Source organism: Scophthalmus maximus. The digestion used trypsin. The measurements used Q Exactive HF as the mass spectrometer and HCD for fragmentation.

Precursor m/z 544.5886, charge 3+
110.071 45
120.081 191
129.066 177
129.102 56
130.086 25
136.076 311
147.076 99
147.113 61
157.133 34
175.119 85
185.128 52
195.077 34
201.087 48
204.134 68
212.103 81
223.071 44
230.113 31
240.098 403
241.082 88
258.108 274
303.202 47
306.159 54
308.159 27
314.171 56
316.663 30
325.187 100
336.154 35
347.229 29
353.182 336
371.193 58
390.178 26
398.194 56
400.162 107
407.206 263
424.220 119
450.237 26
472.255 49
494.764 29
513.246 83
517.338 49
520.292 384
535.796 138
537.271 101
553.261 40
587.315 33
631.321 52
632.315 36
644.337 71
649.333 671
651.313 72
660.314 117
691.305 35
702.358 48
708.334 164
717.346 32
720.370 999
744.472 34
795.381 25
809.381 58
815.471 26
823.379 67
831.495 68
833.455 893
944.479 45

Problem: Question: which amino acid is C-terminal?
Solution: K (lysine).

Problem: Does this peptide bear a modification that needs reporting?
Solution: Yes. To report: oxidation on M11.

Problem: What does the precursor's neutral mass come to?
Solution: Taking the proton mass 1.00728 off the m/z and then multiplying by 3 gives 1630.744 Da.

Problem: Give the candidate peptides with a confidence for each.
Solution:
  FDHIFYTGNSM(ox)VGK	very high

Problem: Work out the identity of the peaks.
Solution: Imm-H = 110.071, Imm-F = 120.081, y1-H2O = 129.102, y1-NH3 = 130.086, Imm-Y = 136.076, y1 = 147.113, y2 = 204.134, y3 = 303.202, b3 = 400.162, y4 = 450.237, b4 = 513.246, y5 = 537.271, y6-CH4SO = 587.315, a5 = 632.315, y7-CH4SO = 644.337, y6 = 651.313, b5 = 660.314, y7-NH3 = 691.305, y7 = 708.334, a6 = 795.381, y8 = 809.381, b6 = 823.379